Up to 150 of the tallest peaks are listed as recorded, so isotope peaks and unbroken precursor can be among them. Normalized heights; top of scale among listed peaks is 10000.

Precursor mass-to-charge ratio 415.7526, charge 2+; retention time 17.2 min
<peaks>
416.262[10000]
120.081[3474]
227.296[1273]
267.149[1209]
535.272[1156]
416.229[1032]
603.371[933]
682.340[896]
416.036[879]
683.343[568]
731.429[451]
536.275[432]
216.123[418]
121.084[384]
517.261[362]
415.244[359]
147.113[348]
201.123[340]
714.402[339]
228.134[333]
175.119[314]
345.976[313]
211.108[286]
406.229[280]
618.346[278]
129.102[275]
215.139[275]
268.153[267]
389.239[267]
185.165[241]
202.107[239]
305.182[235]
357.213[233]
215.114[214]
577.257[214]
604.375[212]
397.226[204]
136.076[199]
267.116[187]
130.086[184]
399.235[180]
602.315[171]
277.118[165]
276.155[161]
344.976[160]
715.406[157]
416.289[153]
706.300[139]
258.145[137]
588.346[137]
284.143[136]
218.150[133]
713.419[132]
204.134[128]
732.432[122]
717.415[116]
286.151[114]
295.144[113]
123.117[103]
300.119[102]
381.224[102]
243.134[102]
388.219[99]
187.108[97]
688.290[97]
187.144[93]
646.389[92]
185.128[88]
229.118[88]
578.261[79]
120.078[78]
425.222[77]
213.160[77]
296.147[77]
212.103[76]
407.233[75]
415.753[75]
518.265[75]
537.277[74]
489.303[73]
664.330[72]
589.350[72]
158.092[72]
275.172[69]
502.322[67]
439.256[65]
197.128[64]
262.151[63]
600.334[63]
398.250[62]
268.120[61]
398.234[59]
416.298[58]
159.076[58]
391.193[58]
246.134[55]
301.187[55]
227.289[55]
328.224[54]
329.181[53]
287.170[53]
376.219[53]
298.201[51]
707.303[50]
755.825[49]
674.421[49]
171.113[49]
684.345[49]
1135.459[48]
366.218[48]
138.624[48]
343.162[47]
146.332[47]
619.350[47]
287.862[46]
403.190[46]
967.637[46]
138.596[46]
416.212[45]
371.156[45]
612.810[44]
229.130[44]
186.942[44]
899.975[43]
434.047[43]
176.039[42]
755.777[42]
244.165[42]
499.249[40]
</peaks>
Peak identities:
y1-H2O: 129.10
y1-NH3: 130.09
y1: 147.11
b2-NH3: 211.11
b2: 228.13
y2-H2O: 258.15
y2: 276.16
a3: 301.19
b3: 329.18
y6-H2O^2+: 357.21
y6^2+: 366.22
y3: 389.24
precursor^2+: 415.75
y4: 502.32
y5: 603.37
y5 iso1: 604.38
y6-H2O: 713.42
y6-NH3: 714.40
y6-NH3 iso1: 715.41
y6: 731.43
y6 iso1: 732.43
Putative peptide: VQTILEK
Assignment confidence: 0.99
PTMs: none; Theoretical neutral mass: 829.4909 Da; Error: -0.3 ppm; Explained intensity: 13%; Cleavages seen: 6 of 6; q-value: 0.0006; Organism: Homo sapiens; Neutral mass: 829.491 Da
Likely co-fragmented peptide: FFETSAK (2+), giving y2 218.15, b2 295.14, y3 305.18, y4 406.23, y5 535.27, y6 682.34

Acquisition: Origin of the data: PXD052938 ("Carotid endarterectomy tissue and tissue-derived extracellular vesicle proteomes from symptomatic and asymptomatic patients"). The sample was taken from Homo sapiens. Protease: trypsin. The instrument was Orbitrap Exploris 480, and the fragmentation method was HCD.